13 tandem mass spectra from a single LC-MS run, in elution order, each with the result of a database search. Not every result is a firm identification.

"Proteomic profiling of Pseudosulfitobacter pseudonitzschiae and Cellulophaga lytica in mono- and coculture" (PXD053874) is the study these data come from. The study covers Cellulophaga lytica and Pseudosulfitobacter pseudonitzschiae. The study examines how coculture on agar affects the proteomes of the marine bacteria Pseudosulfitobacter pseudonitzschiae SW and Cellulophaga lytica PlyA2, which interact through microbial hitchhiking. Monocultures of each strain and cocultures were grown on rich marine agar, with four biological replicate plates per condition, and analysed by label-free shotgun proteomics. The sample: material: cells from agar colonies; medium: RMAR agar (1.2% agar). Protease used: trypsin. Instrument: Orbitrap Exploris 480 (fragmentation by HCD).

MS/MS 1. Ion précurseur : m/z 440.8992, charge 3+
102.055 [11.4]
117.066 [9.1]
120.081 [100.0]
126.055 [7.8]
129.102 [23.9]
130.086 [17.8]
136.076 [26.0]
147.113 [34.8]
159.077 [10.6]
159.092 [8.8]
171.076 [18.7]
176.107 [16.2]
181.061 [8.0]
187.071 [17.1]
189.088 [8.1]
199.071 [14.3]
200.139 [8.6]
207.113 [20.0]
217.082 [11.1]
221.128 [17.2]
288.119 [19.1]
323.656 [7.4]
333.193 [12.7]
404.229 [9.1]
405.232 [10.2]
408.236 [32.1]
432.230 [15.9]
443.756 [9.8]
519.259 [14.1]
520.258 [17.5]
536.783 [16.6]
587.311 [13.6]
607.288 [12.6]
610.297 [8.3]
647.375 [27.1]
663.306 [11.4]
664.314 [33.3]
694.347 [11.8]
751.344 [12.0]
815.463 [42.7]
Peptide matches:
- FTDAAPTKDNLK	90%
Intensity explained: 45%
Taxon: Cellulophaga lytica
Observed mass: 1319.676 Da
Peak assignments:
120.081 immonium F
129.102 y1-H2O
130.086 y1-NH3
147.113 y1
221.128 a2
288.119 internal-TDA
408.236 y7++
443.756 y8++
536.783 y10++
587.311 y11++
815.463 y7

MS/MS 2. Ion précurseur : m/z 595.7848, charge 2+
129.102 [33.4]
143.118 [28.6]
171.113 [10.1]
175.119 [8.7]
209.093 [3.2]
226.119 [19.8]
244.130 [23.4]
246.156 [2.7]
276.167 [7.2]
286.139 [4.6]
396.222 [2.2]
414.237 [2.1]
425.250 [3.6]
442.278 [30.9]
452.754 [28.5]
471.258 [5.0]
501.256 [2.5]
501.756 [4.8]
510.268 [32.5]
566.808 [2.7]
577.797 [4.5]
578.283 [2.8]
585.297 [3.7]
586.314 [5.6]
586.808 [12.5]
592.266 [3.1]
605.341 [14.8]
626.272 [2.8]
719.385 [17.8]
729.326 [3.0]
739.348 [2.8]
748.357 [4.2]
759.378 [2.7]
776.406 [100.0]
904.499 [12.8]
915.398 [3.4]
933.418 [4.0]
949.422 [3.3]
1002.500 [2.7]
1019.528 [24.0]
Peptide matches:
- SGIGFHSNDTR	90%
Intensity explained: 6%
Taxon: Cellulophaga lytica
Observed mass: 1189.555 Da
Peak assignments:
175.119 y1
276.167 y2
592.266 y5
729.326 y6
915.398 b9
933.418 y8
Looks chimeric with: GIDKGNYPVAR (2+, m/z 595.32): b2 171.113, y2 246.156, b3 286.139, b4 414.237, y4 442.278, b5 471.258, b6 585.297, y5 605.341, y6 719.385, b7 748.357, y7 776.406, y8 904.499, y9 1019.528

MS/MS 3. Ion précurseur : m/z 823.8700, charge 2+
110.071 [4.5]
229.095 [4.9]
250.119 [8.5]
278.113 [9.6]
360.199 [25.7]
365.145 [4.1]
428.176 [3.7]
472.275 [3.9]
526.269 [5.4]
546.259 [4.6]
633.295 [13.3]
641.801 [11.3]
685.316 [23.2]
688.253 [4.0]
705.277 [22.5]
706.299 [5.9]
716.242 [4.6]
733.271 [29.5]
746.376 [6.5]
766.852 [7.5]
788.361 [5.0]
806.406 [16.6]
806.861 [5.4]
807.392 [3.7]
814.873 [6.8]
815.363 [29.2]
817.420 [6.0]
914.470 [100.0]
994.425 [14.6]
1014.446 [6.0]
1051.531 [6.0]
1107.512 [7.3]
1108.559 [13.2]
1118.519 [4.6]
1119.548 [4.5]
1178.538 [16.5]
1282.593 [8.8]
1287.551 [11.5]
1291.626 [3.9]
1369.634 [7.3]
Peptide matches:
- NYSC[+71.0371]GHPALSADGQR	90%
Taxon: Cellulophaga lytica
Observed mass: 1645.725 Da
Peak assignments:
110.071 immonium H
250.119 a2
278.113 b2
360.199 y3
365.145 b3
526.269 y10++
546.259 y5
633.295 y6
641.801 y12++
685.316 y13++
705.277 a6
716.242 b6-NH3
733.271 b6
746.376 y7
766.852 y14++
814.873 parent-H2O++
815.363 parent-NH3++
817.420 y8
914.470 y9
1014.446 b9
1051.531 y10
1108.559 y11
1282.593 y12
1287.551 b12
1369.634 y13

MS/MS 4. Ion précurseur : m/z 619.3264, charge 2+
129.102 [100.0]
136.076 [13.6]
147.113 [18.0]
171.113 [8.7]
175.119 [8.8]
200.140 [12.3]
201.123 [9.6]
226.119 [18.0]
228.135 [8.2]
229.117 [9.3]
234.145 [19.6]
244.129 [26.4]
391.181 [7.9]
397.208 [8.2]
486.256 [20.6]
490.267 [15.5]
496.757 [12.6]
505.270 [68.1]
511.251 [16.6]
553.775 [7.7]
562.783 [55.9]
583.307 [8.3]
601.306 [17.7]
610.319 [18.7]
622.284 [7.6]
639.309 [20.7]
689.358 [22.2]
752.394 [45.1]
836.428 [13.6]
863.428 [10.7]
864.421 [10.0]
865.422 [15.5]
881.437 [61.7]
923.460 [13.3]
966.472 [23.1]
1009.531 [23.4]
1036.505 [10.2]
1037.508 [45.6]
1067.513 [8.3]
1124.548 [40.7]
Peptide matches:
- IDKELQNYSK	99%
Intensity explained: 70%
Taxon: Cellulophaga lytica
Observed mass: 1236.638 Da
Peak assignments:
129.102 y1-H2O
136.076 immonium Y
147.113 y1
201.123 a2
229.117 b2
234.145 y2
244.129 internal-DK
397.208 y3
486.256 b4
496.757 y8-NH3++
505.270 y8++
511.251 y4
553.775 y9-H2O++
562.783 y9++
610.319 parent-H2O++
622.284 y5-NH3
639.309 y5
752.394 y6
863.428 y7-H2O
881.437 y7
1009.531 y8
1124.548 y9
Looks chimeric with: LGGSSFAQTQNK (2+, m/z 619.31): b2 171.113, b3 228.135, y6 689.358, y7 836.428, y8 923.460, y10 1067.513

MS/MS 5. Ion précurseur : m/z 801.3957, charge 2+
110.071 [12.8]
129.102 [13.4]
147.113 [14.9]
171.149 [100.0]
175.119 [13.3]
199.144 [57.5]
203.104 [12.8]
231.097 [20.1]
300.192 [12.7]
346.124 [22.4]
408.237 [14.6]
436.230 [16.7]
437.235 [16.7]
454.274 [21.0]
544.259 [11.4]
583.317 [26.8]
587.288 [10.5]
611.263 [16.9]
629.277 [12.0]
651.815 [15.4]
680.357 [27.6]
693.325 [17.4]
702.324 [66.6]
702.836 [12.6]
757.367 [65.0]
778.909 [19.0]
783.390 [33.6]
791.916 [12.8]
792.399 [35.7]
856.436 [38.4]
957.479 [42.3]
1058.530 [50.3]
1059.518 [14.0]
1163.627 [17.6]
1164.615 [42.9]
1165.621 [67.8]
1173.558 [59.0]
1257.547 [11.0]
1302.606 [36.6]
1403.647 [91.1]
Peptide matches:
- VVTEDTTVC[+71.0371]EHAVK	90%
Taxon: Cellulophaga lytica
Observed mass: 1600.777 Da
Peak assignments:
110.071 immonium H
129.102 y1-H2O
147.113 y1
171.149 a2
199.144 b2
203.104 internal-TT
231.097 internal-TE
300.192 b3
346.124 internal-TED
454.274 y4
544.259 b5
583.317 y5
587.288 y10++
651.815 y11++
693.325 y12-H2O++
702.324 y12++
757.367 y6
792.399 parent-H2O++
856.436 y7
957.479 y8
1058.530 y9
1173.558 y10
1302.606 y11
1403.647 y12

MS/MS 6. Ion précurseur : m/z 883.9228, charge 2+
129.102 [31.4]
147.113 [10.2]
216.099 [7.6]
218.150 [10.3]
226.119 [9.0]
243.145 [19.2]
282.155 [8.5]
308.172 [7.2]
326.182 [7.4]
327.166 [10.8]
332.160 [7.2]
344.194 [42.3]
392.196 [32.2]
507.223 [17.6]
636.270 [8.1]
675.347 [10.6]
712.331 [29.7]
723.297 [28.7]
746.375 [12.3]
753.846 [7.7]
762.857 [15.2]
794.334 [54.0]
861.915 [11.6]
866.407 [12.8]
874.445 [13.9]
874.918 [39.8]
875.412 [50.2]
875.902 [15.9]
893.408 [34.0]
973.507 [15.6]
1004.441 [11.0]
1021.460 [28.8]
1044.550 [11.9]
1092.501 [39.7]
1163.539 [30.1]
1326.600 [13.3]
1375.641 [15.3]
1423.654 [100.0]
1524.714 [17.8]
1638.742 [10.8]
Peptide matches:
- KNTPYAAQVASEDC[+71.0371]AK	90%
Taxon: Cellulophaga lytica
Observed mass: 1765.831 Da
Peak assignments:
129.102 y1-H2O
147.113 y1
216.099 internal-NT
218.150 y2
226.119 b2-NH3
243.145 b2
326.182 b3-H2O
327.166 b3-NH3
332.160 internal-PYA
344.194 b3
392.196 y3
507.223 y4
636.270 y5
675.347 b6
712.331 y13++
723.297 y6
746.375 b7
753.846 y14-H2O++
762.857 y14++
794.334 y7
874.445 b8
874.918 parent-H2O++
875.412 parent-NH3++
893.408 y8
973.507 b9
1004.441 y9-NH3
1021.460 y9
1044.550 b10
1092.501 y10
1163.539 y11
1326.600 y12
1375.641 b13
1423.654 y13
1524.714 y14
1638.742 y15

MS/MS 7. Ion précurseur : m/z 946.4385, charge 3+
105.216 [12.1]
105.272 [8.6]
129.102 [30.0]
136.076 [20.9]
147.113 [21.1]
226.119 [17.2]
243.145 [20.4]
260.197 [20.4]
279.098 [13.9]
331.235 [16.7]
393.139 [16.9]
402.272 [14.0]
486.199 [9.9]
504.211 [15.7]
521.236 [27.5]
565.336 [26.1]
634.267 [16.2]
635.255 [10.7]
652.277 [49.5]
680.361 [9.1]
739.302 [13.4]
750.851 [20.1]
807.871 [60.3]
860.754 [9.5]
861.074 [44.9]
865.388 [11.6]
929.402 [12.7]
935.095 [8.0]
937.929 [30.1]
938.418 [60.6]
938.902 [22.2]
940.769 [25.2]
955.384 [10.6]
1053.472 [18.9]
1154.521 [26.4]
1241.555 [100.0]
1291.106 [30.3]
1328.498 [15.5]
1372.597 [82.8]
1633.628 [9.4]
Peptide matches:
- EQPQTTHADRYHENMPYSIAAYSK	60%
Observed mass: 2836.294 Da
Peak assignments:
129.102 y1-H2O
136.076 immonium Y
147.113 y1
940.769 parent-NH3+++

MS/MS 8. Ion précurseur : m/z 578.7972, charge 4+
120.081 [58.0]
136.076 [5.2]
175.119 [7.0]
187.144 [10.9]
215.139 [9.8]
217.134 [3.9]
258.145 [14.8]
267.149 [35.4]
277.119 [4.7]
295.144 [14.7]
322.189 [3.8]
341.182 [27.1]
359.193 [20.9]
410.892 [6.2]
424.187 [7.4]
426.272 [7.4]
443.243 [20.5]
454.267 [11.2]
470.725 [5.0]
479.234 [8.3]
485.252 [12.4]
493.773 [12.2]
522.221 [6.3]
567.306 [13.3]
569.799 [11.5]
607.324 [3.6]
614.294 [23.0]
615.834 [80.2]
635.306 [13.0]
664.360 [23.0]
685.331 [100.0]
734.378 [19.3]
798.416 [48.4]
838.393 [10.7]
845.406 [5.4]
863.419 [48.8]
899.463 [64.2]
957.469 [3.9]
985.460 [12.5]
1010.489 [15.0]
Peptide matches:
- FYLHYNFPPFSTGEARPLR	90%
Intensity explained: 32%
Taxon: Cellulophaga lytica
Observed mass: 2311.160 Da
Peak assignments:
120.081 immonium F
136.076 immonium Y
175.119 y1
410.892 y11+++
443.243 y12+++
493.773 y9++
567.306 y10++
607.324 y11-NH3++
615.834 y11++
664.360 y12++
838.393 b6
957.469 a7
985.460 b7

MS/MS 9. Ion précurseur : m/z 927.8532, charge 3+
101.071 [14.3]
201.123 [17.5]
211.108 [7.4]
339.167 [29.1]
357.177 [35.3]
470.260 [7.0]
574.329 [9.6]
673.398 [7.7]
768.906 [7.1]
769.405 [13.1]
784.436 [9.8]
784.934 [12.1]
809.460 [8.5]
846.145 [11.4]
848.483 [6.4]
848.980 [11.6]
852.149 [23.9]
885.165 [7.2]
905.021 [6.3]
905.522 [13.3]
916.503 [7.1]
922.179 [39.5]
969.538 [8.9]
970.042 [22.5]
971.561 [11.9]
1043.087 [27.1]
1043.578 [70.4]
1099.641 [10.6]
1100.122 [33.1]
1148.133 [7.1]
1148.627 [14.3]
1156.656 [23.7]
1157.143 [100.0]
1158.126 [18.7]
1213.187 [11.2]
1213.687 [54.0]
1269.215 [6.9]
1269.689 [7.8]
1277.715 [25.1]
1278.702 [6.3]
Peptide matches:
- EVQINIFEIKRPEVDANLVAASVAR	90%
Intensity explained: 43%
Taxon: Cellulophaga lytica
Observed mass: 2780.538 Da
Peak assignments:
101.071 immonium Q
201.123 a2
211.108 b2-H2O
339.167 b3-H2O
357.177 b3
470.260 b4
574.329 y6
673.398 y7
784.436 y15++
784.934 y15++ iso1
848.483 b14++
848.980 b14++ iso1
905.021 y17++
905.522 y17++ iso1
922.179 parent-NH3+++
969.538 y18++
971.561 y10
1043.087 y19++
1148.133 y21-NH3++
1148.627 y21-NH3++ iso1
1156.656 y21++
1213.187 y22++

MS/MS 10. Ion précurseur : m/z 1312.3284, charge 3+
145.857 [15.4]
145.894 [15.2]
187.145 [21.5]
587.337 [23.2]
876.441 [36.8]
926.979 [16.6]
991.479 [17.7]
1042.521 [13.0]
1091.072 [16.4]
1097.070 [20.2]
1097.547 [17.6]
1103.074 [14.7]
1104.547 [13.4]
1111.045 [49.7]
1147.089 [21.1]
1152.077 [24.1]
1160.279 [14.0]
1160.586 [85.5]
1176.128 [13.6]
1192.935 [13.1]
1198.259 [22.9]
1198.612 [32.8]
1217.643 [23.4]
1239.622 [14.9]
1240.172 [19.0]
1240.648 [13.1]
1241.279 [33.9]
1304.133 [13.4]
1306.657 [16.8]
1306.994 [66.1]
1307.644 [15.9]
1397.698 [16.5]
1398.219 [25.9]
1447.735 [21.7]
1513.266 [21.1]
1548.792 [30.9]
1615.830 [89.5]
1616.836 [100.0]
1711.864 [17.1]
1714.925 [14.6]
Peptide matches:
- TIENGPDLAMVNSDKGITNLHVPSDVIIDASMPAMIR	90%
Intensity explained: 58%
Taxon: Cellulophaga lytica
Observed mass: 3933.963 Da
Peak assignments:
187.145 a2
587.337 y5
876.441 y8
991.479 y9
1042.521 b20++
1104.547 y10
1111.045 b21++
1147.089 y21++
1152.077 b22-NH3++
1160.586 b22++
1217.643 y11
1306.657 parent-NH3+++
1306.994 parent-NH3+++ iso1
1397.698 y26++
1615.830 y15
1616.836 y15 iso1

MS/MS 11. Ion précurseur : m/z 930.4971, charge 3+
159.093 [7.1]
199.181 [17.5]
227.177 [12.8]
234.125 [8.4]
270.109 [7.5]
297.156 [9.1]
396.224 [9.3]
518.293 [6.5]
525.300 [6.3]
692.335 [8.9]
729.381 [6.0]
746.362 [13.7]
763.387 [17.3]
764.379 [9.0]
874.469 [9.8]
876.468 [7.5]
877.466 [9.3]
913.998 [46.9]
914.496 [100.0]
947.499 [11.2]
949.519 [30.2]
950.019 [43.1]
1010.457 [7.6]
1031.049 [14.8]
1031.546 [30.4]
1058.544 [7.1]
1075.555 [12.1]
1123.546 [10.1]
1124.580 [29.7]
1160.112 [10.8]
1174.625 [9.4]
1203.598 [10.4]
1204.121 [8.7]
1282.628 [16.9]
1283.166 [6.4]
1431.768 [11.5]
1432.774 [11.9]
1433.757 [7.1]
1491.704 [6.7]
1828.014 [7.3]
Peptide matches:
- LLGTSAWYAPGAAVSGLVQAIAC[+71.0371]DQKK	90%
Taxon: Cellulophaga lytica
Observed mass: 2788.469 Da
Peak assignments:
159.093 immonium W
199.181 a2
227.177 b2
297.156 internal-APGA
396.224 internal-PGAAV
518.293 y4
525.300 b6-H2O
692.335 y5
729.381 b7
746.362 y6-NH3
763.387 y6
876.468 y7
913.998 y18++
914.496 y18++ iso1
947.499 y8
949.519 y19++
950.019 y19++ iso1
1031.049 y20++
1031.546 y20++ iso1
1058.544 y9-NH3
1075.555 y9
1174.625 y10
1431.768 y13
1432.774 y13 iso1

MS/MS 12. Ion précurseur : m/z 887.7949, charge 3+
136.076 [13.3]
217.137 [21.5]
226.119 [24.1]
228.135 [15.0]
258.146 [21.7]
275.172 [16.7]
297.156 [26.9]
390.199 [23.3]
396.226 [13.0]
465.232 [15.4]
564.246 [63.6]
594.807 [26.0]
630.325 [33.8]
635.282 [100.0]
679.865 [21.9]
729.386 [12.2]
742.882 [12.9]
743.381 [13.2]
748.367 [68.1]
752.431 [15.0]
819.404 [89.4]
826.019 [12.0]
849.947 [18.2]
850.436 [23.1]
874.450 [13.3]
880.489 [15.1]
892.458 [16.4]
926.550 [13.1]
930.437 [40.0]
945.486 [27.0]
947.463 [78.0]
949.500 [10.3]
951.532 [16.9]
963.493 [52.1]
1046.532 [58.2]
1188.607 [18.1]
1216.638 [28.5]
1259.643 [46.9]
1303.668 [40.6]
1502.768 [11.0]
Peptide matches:
- LLGTSAWYAPGAAVSGLVQAIAC[+71.0371]DQK	90%
Taxon: Cellulophaga lytica
Observed mass: 2660.363 Da
Peak assignments:
136.076 immonium Y
226.119 internal-APG
228.135 internal-VQ
258.146 y2-NH3
275.172 y2
297.156 internal-APGA
390.199 y3
396.226 internal-PGAAV
465.232 y8-H2O++
564.246 y4
635.282 y5
748.367 y6
819.404 y7
849.947 y17++
874.450 b8-H2O
892.458 b8
930.437 y8-NH3
945.486 b9-H2O
947.463 y8
963.493 b9
1046.532 y9
1188.607 b12
1216.638 y11
1259.643 b13
1303.668 y12
1502.768 b16

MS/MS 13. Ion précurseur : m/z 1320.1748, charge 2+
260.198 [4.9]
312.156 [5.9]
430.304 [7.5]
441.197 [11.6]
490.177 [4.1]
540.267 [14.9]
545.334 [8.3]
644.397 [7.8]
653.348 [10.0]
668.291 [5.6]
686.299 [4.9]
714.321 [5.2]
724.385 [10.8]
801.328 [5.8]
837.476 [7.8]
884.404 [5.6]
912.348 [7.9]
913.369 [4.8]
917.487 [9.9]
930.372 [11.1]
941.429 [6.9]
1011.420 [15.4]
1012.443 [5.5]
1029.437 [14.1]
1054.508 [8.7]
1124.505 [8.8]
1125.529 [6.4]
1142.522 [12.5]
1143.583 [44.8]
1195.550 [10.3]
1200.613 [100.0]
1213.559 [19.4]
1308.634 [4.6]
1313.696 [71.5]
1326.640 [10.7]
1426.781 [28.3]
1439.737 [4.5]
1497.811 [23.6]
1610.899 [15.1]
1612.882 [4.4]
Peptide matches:
- EGESSPVDEVLAIIGPEGTDVDAVLK	99%
Intensity explained: 88%
Taxon: Cellulophaga lytica
Observed mass: 2638.335 Da
Peak assignments:
260.198 y2
312.156 internal-PVD
430.304 y4
441.197 internal-PVDE
490.177 b5
540.267 internal-PVDEV
545.334 y5
644.397 y6
653.348 internal-PVDEVL
668.291 b7-H2O
686.299 b7
801.328 b8
912.348 b9-H2O
917.487 y9
930.372 b9
1011.420 b10-H2O
1029.437 b10
1124.505 b11-H2O
1142.522 b11
1143.583 y11
1195.550 b12-H2O
1200.613 y12
1213.559 b12
1308.634 b13-H2O
1313.696 y13
1326.640 b13
1426.781 y14
1439.737 b14
1497.811 y15
1610.899 y16